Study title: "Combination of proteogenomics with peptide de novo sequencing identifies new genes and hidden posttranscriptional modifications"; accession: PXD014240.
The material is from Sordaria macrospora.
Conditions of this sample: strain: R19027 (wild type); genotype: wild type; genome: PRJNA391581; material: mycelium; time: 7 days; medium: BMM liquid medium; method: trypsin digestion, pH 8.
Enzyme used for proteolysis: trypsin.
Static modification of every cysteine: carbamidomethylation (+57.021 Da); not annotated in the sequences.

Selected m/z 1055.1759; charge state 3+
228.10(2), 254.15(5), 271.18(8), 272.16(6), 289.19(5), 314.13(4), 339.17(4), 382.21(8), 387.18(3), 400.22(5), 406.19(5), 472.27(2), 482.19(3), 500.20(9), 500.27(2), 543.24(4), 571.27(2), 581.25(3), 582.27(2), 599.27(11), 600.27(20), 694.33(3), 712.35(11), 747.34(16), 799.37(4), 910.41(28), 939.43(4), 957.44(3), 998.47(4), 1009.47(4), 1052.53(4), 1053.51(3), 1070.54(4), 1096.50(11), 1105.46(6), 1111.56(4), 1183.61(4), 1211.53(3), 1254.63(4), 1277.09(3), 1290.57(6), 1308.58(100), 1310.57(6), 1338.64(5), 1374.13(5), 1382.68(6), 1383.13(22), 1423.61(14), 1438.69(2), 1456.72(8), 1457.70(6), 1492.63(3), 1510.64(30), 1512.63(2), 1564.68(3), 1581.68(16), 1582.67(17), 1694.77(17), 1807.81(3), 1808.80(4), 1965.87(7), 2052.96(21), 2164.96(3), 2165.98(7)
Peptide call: ALSQPDTGEVISGTLLASDPDSVYFGHSDGK, 0.99
Modified residues: none
Calculated mass: 3162.4993 Da
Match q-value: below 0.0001
Source protein: Inositol polyphosphate-related phosphatase domain-containing protein (SMACR_02638, A0A8S9A0C0)
Protein's organism: Sordaria macrospora
Measured neutral mass: 3162.506 Da
Order taken from the database: A1-S3, P5-V10, S12-L15, S28-K31
Peak identities:
b3-H2O 254.15
b3 272.16
PDT internal 314.13
b4-H2O 382.21
TGEV internal 387.18
b4 400.22
y4 406.19
PDTGE internal 500.20
y5 543.24
y6-H2O 582.27
PDTGEV internal 599.27
y6 600.27
y7 747.34
y8 910.41
b10 998.47
y9 1009.47
y10 1096.50
b11 1111.56
y11 1211.53
y12-H2O 1290.57
y12 1308.58
b14-H2O 1338.64
y27-NH3++ 1374.13
y27++ 1382.68
y13 1423.61
y14-H2O 1492.63
y14 1510.64
y15-NH3 1564.68
y15 1581.68
y15 isotope 1582.67
y16 1694.77
y20 2052.96